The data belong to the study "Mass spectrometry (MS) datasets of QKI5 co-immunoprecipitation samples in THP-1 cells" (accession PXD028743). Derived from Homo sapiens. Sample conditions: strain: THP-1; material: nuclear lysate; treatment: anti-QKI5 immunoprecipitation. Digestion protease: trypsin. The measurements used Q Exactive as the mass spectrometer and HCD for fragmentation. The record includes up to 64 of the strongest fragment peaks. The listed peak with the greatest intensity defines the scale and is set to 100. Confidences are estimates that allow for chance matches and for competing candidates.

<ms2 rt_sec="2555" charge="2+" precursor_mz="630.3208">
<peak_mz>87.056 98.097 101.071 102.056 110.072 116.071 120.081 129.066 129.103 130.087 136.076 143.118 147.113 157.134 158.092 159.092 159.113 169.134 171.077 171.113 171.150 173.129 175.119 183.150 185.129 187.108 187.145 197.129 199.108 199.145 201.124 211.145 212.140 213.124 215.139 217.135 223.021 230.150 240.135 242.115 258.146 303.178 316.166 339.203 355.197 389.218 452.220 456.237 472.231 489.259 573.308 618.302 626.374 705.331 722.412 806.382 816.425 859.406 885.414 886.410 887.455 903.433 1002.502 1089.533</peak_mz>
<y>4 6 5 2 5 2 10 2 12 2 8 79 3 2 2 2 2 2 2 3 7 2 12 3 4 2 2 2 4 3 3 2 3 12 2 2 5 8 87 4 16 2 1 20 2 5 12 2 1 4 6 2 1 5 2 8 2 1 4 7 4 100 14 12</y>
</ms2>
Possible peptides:
  (cam)-LSVPTSEWQR, 0.85
Chemical formula: C55H86N16O18; Calculated mass: 1258.6306 Da; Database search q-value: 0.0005; Order taken from the database: none
Assignments: y(7) at 903.433, b(2)-H2O at 240.135, a(1) at 143.118, b(3)-H2O at 339.203, b(2) at 258.146, y(8) at 1002.502, y(7)++ at 452.220, y(1) at 175.119, y(9) at 1089.533, a(2) at 230.150, y(6) at 806.382, y(7)-NH3 at 886.410, y(5) at 705.331, imm Q at 101.071, y(3) at 489.259, int PT at 199.108, b(1) at 171.113, y(2) at 303.178, imm E at 102.056, int VP-CO at 169.134, y(4) at 618.302, imm W at 159.092, int SV-CO at 159.113, int VP at 197.129, y(1)-NH3 at 158.092, int SV at 187.108, y(3)-NH3 at 472.231